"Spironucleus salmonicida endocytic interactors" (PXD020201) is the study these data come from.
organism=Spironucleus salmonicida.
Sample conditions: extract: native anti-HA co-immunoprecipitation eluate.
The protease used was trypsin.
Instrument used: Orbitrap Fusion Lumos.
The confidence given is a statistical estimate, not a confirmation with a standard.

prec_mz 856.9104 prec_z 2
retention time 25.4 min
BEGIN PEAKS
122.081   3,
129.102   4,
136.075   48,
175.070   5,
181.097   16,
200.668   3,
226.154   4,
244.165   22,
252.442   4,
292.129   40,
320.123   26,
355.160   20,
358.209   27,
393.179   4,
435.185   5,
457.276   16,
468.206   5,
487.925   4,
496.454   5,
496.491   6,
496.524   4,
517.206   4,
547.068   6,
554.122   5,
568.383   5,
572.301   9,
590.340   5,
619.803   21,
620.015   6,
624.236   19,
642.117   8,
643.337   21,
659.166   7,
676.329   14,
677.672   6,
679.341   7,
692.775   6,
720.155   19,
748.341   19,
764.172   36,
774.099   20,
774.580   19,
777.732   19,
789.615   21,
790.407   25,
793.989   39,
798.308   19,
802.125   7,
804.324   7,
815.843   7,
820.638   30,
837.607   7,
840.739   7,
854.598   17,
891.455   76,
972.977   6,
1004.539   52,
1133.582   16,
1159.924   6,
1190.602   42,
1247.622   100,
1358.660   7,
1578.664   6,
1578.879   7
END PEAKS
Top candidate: SSYQGGEITFADVNPK, probability 0.99
Formula: C75H113N19O27; Calculated monoisotopic mass: 1711.8053 Da; Intensity explained: 52%; Backbone bonds with an ion: 12 of 15; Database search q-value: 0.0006; Species: Spironucleus salmonicida; Observed mass: 1711.806 Da
Peaks accounted for:
- 1247.622: y12
- 891.455: y8
- 1004.539: y9
- 136.075: imm Y
- 1190.602: y11
- 292.129: int. YQ
- 358.209: y3
- 320.123: b3-H2O
- 790.407: y7
- 244.165: y2
- 643.337: y6
- 457.276: y4
- 1133.582: y10
- 572.301: y5
- 679.341: y13-H2O(2+)
- 1358.660: y13-NH3
- 435.185: int. TFAD
- 175.070: b2
- 129.102: y1-H2O
- 226.154: y2-H2O